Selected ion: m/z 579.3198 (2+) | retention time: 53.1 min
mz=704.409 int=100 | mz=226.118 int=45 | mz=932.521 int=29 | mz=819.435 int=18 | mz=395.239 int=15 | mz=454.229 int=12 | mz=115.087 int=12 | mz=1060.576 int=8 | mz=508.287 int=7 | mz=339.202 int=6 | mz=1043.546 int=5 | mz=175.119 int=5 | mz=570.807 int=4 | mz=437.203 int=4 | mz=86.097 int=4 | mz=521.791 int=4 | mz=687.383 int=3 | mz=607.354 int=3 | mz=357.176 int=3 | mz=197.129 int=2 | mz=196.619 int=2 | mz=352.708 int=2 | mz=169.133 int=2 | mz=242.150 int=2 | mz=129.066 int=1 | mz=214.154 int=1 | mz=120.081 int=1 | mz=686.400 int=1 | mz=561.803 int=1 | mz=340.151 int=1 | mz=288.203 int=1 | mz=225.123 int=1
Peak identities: 175.12 is y1, 288.20 is y2, 508.29 is y4, 607.35 is y5, 704.41 is y6, 352.71 is y6^2, 819.44 is y7, 932.52 is y8, 1060.58 is y9, 226.12 is b2, 339.20 is b3, 454.23 is b4, 687.38 is y6-NH3, 1043.55 is y9-NH3, 521.79 is y9-H2O^2, 437.20 is b4-NH3, 570.81 is parent-NH3^2, 169.13 is int PV-CO, 197.13 is int PV, 214.15 is int QL-CO, 242.15 is int QL, 357.18 is int QLD, 86.10 is imm. L/I
Possible sequences:
* PQLDPVGYLR - confident
Elemental formula: C53H84N14O15 | Calculated monoisotopic mass: 1156.6241 Da | Precursor mass error: +0.9 ppm | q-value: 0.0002 | Protein match: Uncharacterized protein (SMACR_03939, A0A8S9A350) | Neutral mass: 1156.625 Da | Termini: one end was not made by the enzyme | Order not fixed by the main ion series: G7-Y8

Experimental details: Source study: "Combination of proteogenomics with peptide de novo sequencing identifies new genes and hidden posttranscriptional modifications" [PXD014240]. The specimen is from Sordaria macrospora. The sample: strain: R19027 (wild type); genotype: wild type; genome: PRJNA391581; material: mycelium; time: 7 days; medium: BMM liquid medium; method: trypsin digestion, pH 8. The proteins had been digested by trypsin.